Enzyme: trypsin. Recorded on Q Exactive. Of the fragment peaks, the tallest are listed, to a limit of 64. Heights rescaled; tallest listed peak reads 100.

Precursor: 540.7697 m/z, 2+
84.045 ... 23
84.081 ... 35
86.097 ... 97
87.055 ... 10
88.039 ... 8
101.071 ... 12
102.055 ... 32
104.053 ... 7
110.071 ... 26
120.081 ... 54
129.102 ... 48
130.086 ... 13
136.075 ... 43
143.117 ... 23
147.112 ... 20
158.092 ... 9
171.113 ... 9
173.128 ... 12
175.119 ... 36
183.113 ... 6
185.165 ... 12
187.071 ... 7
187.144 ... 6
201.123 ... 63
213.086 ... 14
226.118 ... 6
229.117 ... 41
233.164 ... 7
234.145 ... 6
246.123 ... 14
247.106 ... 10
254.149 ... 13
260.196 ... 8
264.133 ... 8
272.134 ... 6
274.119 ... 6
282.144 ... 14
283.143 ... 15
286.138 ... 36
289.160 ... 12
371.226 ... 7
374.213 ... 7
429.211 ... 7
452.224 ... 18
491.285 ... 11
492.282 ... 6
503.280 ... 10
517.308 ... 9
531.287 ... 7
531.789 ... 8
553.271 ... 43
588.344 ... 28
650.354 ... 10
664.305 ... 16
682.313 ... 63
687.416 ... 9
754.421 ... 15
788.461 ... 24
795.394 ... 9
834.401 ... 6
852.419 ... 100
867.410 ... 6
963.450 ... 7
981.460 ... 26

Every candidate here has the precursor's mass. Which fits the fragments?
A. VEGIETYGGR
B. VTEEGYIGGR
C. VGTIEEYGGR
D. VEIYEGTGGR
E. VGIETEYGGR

Option A. The b and y ions that match come to 10 for A, 4 for B, 5 for C, 5 for D and 5 for E.

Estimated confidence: very high, 99%
Peak identities: 175.119 = y(1), 289.160 = y(3), 452.224 = y(4), 553.271 = y(5), 682.313 = y(6), 795.394 = y(7), 852.419 = y(8), 981.460 = y(9), 229.117 = b(2), 286.138 = b(3), 158.092 = y(1)-NH3, 272.134 = y(3)-NH3, 664.305 = y(6)-H2O, 834.401 = y(8)-H2O, 963.450 = y(9)-H2O, 201.123 = a(2), 143.117 = int. GI-CO, 171.113 = int. GI, 187.071 = int. EG, 84.045 = E-H2O immonium, 86.097 = L/I immonium, 102.055 = E immonium, 136.075 = Y immonium